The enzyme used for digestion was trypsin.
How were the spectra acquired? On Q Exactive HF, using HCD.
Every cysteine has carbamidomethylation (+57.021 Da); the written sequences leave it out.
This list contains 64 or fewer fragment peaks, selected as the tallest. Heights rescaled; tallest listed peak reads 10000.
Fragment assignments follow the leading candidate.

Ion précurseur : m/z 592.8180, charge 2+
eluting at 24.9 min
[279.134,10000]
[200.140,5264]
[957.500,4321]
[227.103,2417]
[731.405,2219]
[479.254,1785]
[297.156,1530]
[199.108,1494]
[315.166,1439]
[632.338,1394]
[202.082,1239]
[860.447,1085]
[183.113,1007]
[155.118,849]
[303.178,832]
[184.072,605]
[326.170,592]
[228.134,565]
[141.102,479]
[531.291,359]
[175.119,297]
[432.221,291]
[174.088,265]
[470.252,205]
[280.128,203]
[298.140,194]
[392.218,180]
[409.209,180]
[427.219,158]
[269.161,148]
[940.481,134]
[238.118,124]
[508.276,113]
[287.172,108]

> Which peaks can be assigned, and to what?
ion	m/z
y1	175.119
int. PE-CO	199.108
a2	200.140
int. PE	227.103
b2	228.134
y2	303.178
int. PEV	326.170
int. PEVT	427.219
y3	432.221
y8-H2O²⁺	470.252
y8²⁺	479.254
y4	531.291
y5	632.338
y6	731.405
y7	860.447
y8-NH3	940.481
y8	957.500

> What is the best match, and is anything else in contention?
NIPEVTVEQR
How sure: very strong

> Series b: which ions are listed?
b2.

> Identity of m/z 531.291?
Peak m/z 531.291 -> y4: the last 4 residues (VEQR), charge 1+.

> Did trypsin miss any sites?
There are none.